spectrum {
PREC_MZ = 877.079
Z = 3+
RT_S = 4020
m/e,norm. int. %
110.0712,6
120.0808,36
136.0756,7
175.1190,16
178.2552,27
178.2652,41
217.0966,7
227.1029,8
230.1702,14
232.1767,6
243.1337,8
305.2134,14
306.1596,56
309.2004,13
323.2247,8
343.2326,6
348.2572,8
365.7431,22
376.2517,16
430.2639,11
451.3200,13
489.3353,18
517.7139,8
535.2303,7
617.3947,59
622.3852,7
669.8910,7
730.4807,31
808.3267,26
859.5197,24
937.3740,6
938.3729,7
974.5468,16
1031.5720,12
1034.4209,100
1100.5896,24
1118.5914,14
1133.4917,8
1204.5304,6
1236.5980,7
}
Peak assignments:
175.1190: y1
306.1596: y2
535.2303: y4
808.3267: y7
937.3740: y8
1034.4209: y9
517.7139: y9(2+)
1133.4917: y10
1204.5304: y11
376.2517: b1
489.3353: b2
617.3947: b3
730.4807: b4
859.5197: b5
974.5468: b6
1031.5720: b7
1100.5896: b8-H2O
348.2572: a1
227.1029: int. PE
243.1337: int. LE
120.0808: imm(F)
305.2134: whole tag
938.3729: y8 isotope
Assignment: [TMTpro]-ALQLEDGSFC[Carbamidomethyl]AVPEGSENDMR
Estimated confidence: secure, 99%
PTMs: a TMTpro tag on the N-terminus and carbamidomethylation on C10
Formula: C103[13C]7H174N28[15N]2O40S2
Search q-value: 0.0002
From protein: Geranylgeranyl transferase type-1 subunit beta (Pggt1b, Q8BUY9)
Species: Mus musculus
Measured neutral mass: 2628.215 Da

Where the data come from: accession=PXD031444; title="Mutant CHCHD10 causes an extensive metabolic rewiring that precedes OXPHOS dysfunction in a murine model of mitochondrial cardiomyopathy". The material is from Mus musculus. Sample conditions: material: heart. The digest was prepared with trypsin. Spectra from Orbitrap Fusion Lumos, fragmentation method HCD.